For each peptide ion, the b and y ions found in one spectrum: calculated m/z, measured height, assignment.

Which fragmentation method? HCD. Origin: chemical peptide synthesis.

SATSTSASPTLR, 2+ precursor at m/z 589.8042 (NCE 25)
159.076 192 b2
175.119 34 y1
260.124 264 b3
288.203 10 y2
347.156 86 b4
366.206 7 y7²⁺
389.251 13 y3
416.730 54 y8²⁺
448.204 81 b5
460.246 29 y9²⁺
486.303 245 y4
510.770 371 y10²⁺
535.236 33 b6
546.288 28 y11²⁺
573.336 392 y5
606.273 31 b7
644.373 382 y6
693.305 27 b8
731.405 999 y7
832.452 629 y8
919.484 431 y9
1020.532 126 y10

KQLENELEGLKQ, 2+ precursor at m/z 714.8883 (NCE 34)
147.076 633 y1
257.161 240 b2
275.171 999 y2
370.245 216 b3
371.690 33 b6²⁺
388.255 92 y3
445.277 327 y4
499.287 78 b4
574.320 151 y5
613.330 71 b5
641.854 45 b11²⁺
687.404 129 y6
742.373 219 b6
816.446 45 y7
855.457 122 b7
930.489 122 y8
984.500 133 b8
1041.521 304 b9
1059.532 145 y9
1154.605 348 b10
1172.616 279 y10
1282.700 30 b11
1300.674 80 y11

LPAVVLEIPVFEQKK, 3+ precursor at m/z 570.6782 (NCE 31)
147.113 164 y1
211.144 184 b2
275.208 34 y2
282.181 68 b3
340.192 36 y5²⁺
381.250 91 b4
389.727 18 y6²⁺
403.266 46 y3
438.253 999 y7²⁺
480.318 188 b5
494.795 64 y8²⁺
532.309 84 y4
559.316 37 y9²⁺
593.402 127 b6
615.858 42 y10²⁺
665.392 63 y11²⁺
679.377 348 y5
714.927 61 y12²⁺
722.445 428 b7
750.445 112 y13²⁺
778.446 159 y6
798.972 110 y14²⁺
835.529 89 b8
875.499 697 y7
988.583 52 y8
1117.625 41 y9
1230.709 51 y10

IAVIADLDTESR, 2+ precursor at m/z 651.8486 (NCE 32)
175.119 32 y1
185.128 738 b2
262.151 106 y2
284.197 501 b3
360.680 2 y6²⁺
391.194 20 y3
397.281 35 b4
453.712 3 y8²⁺
468.318 8 b5
492.241 219 y4
510.254 13 y9²⁺
583.345 16 b6
595.307 2 y11²⁺
607.268 147 y5
720.352 291 y6
835.379 433 y7
906.416 999 y8
1019.500 570 y9
1118.569 189 y10
1189.606 94 y11

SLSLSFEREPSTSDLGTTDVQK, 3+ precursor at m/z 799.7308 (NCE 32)
147.113 267 y1
201.123 999 b2
275.171 227 y2
288.155 478 b3
374.240 285 y3
401.239 74 b4
488.271 160 b5
489.267 71 y4
590.314 126 y5
691.362 191 y6
748.384 758 y7
817.405 87 y15²⁺
861.468 287 y8
881.926 86 y16²⁺
955.461 203 y17²⁺
976.495 265 y9
998.977 696 y18²⁺
1049.526 189 b9
1055.519 290 y19²⁺
1063.527 200 y10
1099.035 582 y20²⁺

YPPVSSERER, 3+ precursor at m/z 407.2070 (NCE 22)
175.119 8 y1
230.635 1 y3²⁺
261.123 75 b2
358.176 2 b3
382.188 10 y6²⁺
431.723 15 y7²⁺
460.263 3 y3
480.249 999 y8²⁺
528.775 130 y9²⁺
544.277 3 b5
763.369 3 y6

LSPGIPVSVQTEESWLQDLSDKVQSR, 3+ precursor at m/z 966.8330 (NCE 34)
175.119 148 y1
201.123 169 b2
262.151 126 y2
298.176 20 b3
309.190 53 y5²⁺
355.198 520 b4
390.210 325 y3
410.220 25 y7²⁺
466.762 47 y8²⁺
468.282 303 b5
489.278 206 y4
524.275 36 y9²⁺
588.304 70 y10²⁺
617.373 439 y5
644.846 75 y11²⁺
732.400 146 y6
737.886 27 y12²⁺
781.402 25 y13²⁺
819.432 320 y7
845.923 57 y14²⁺
910.445 65 y15²⁺
932.516 344 y8
960.969 133 y16²⁺
1024.998 143 y17²⁺
1047.543 345 y9
1074.532 90 y18²⁺
1118.048 304 y19²⁺
1167.582 71 y20²⁺
1175.601 340 y10
1216.109 999 y21²⁺
1272.651 23 y22²⁺
1288.686 286 y11
1349.688 53 y24²⁺
1474.765 127 y12
1561.797 164 y13
1690.839 78 y14
1819.882 34 y15
1920.930 67 y16

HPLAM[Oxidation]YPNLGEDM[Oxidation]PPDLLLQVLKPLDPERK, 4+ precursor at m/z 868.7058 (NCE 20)
235.119 63 b2
470.721 91 b8²⁺
527.263 219 b9²⁺
529.309 118 y4
555.774 83 b10²⁺
566.276 35 b5
620.295 87 b11²⁺
657.726 380 y17³⁺
677.808 237 b12²⁺
706.738 145 y18³⁺
729.339 221 b6
745.080 95 y19³⁺
751.326 289 b13²⁺
788.094 65 y20³⁺
807.102 93 y21³⁺
844.796 74 y22³⁺
915.161 60 y24³⁺
937.559 202 y16²⁺
940.435 247 b8
969.516 60 y25³⁺
986.086 999 y17²⁺
1053.519 162 b9
1059.603 132 y18²⁺
1110.540 63 b10
1117.117 303 y19²⁺
1181.638 117 y20²⁺
1210.149 185 y21²⁺
1239.583 57 b11
1354.610 62 b12
1501.645 76 b13

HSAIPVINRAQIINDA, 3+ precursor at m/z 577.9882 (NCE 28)
205.082 246 y2
225.098 151 b2
253.640 126 b5²⁺
296.135 129 b3
319.125 193 y3
409.219 514 b4
432.209 71 y4
494.788 46 b9²⁺
530.307 109 b10²⁺
594.336 712 b11²⁺
605.341 119 b6
650.878 999 b12²⁺
707.420 453 b13²⁺
718.425 39 b7
764.441 235 b14²⁺
821.955 137 b15²⁺

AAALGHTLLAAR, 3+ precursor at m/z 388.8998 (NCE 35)
143.081 519 b2
175.119 383 y1
214.119 76 b3
246.156 74 y2
317.193 203 y3
384.224 23 b5
391.238 324 y7²⁺
419.748 190 y8²⁺
430.277 354 y4
476.290 141 y9²⁺
511.809 174 y10²⁺
543.361 503 y5
547.327 78 y11²⁺
644.409 999 y6
781.468 114 y7
838.489 390 y8
951.573 33 y9